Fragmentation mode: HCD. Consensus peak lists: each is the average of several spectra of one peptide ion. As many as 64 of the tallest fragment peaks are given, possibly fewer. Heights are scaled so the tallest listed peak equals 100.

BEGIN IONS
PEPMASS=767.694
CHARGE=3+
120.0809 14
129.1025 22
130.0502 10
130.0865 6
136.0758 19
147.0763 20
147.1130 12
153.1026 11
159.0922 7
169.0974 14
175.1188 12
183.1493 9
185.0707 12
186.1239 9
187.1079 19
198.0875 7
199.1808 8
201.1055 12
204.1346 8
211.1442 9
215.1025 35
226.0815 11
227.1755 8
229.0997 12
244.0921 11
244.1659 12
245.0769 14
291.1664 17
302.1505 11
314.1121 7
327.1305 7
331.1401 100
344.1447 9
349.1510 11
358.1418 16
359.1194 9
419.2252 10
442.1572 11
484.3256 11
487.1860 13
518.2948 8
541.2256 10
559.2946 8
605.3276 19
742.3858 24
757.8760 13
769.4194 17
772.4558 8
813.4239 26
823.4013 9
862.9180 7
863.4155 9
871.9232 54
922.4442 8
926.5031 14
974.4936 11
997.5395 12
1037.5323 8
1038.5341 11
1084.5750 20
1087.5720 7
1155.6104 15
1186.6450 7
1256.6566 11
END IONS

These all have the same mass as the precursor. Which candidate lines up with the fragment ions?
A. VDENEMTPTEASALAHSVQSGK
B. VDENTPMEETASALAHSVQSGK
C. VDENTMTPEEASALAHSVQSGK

VDENTPMEETASALAHSVQSGK, choice B. b and y ion matches: 15 for A, 19 for B and 16 for C.

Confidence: confident
Peak identities:
m/z 147.1130: y1
m/z 204.1346: y2
m/z 291.1664: y3
m/z 419.2252: y4
m/z 518.2948: y5
m/z 605.3276: y6
m/z 742.3858: y7
m/z 813.4239: y8
m/z 926.5031: y9
m/z 997.5395: y10
m/z 1084.5750: y11
m/z 1155.6104: y12
m/z 1256.6566: y13
m/z 757.8760: y15++
m/z 823.4013: y16++
m/z 871.9232: y17++
m/z 922.4442: y18++
m/z 215.1025: b2
m/z 344.1447: b3
m/z 129.1025: y1-H2O
m/z 130.0865: y1-NH3
m/z 186.1239: y2-H2O
m/z 862.9180: y17-H2O++
m/z 863.4155: y17-NH3++
m/z 541.2256: b5-H2O
m/z 187.1079: a2
m/z 201.1055: int PM-CO
m/z 226.0815: int EN-H2O
m/z 229.0997: int PM
m/z 244.0921: int EN
m/z 245.0769: int DE
m/z 358.1418: int PME
m/z 359.1194: int DEN
m/z 487.1860: int PMEE